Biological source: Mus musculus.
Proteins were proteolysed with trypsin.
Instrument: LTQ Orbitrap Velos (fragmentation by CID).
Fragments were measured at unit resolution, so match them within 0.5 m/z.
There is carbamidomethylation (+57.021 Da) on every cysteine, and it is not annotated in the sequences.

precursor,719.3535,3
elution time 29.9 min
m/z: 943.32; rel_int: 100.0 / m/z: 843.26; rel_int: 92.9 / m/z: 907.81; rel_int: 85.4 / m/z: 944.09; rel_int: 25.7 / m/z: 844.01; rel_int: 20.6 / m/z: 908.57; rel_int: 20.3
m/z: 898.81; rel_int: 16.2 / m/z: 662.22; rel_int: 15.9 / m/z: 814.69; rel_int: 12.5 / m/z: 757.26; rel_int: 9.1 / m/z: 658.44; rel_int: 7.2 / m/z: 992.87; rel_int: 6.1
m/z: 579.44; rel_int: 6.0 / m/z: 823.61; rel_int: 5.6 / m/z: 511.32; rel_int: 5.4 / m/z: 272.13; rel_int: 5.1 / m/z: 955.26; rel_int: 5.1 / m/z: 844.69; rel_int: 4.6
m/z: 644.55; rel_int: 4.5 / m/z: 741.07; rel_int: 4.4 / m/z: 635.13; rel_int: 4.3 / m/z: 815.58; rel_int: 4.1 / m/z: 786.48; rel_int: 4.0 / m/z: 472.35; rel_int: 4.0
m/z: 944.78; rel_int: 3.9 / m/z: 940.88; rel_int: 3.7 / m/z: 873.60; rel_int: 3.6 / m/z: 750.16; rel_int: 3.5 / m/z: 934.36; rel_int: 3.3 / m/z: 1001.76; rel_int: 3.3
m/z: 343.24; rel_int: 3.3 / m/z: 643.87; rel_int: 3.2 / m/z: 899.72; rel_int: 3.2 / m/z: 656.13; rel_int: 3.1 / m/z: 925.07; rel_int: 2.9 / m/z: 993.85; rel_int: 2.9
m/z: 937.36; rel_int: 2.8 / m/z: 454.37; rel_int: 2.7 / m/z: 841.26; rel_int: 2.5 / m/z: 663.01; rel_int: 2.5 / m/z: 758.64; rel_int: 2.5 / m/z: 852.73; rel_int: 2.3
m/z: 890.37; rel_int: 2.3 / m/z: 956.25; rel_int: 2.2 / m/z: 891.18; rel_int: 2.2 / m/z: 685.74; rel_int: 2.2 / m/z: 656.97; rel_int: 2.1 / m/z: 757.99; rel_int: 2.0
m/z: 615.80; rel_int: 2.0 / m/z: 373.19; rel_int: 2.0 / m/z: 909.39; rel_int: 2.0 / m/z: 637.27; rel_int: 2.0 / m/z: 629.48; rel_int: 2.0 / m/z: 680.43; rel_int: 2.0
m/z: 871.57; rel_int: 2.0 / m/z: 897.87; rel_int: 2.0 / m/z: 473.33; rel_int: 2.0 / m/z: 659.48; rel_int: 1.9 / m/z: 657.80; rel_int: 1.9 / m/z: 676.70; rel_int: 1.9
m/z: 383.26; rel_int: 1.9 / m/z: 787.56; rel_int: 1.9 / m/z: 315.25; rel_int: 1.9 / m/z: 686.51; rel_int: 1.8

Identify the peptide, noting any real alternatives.
GDVAEGDLIEHFSQFGAVEK(+8) [99%]

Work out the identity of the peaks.
y3: 383.26
y4: 454.37
y6: 658.44
y7: 786.48
y8: 873.60
y10 2+: 579.44
y11 2+: 643.87
y15 2+: 843.26
y16 2+: 907.81
y17 2+: 943.32
y18 3+: 662.22
b3: 272.13
b4: 343.24
b5: 472.35
b15 2+: 823.61
y13 2+ or b8: 757.26
y14 2+ or b15-H2O 2+: 814.69
y16-H2O 2+ or y16-NH3 2+: 898.81
y6 isotope: 659.48
y7 isotope: 787.56

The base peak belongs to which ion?
The peak at m/z 943.32 belongs to y17 2+, i.e. the last 17 residues (AEGDLIEHFSQFGAVEK), charge 2+.

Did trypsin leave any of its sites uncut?
None present.

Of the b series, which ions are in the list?
b3, b4, b5 and b15.